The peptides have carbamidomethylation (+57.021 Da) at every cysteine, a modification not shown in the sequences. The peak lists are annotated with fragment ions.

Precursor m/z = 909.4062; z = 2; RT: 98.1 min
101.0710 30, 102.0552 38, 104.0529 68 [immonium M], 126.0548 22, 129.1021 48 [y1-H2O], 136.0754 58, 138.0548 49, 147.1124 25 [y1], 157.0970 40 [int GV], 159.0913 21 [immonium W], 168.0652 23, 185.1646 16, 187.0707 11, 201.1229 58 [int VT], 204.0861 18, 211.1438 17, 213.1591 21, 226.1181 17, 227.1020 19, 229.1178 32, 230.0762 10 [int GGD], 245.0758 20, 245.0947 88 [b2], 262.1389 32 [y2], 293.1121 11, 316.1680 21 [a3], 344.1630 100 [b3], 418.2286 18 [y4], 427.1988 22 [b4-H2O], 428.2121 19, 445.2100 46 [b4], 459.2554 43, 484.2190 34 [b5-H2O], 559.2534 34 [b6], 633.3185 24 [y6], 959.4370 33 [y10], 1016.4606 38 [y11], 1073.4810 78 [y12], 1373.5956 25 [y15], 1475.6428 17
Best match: [Acetyl]-AMVTGGWGGPGGDTNGVDK
Estimated probability: 99%
Also possible: nothing close
Mass error: -3.9 ppm
Backbone bonds with an ion: 11 of 18
From protein: Nuclear receptor subfamily 2 group F member 6 (NR2F6, P10588)
Order not fixed by the main ion series: A1-M2, P10-D13, T14-N15, G16-V17

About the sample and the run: Sample from Homo sapiens. The sample: method: strong cation exchange fractionation; extract: strong cation exchange peptide fraction; fraction: SCX fraction 2. Proteins were subjected to digestion with trypsin. Fragmentation | HCD.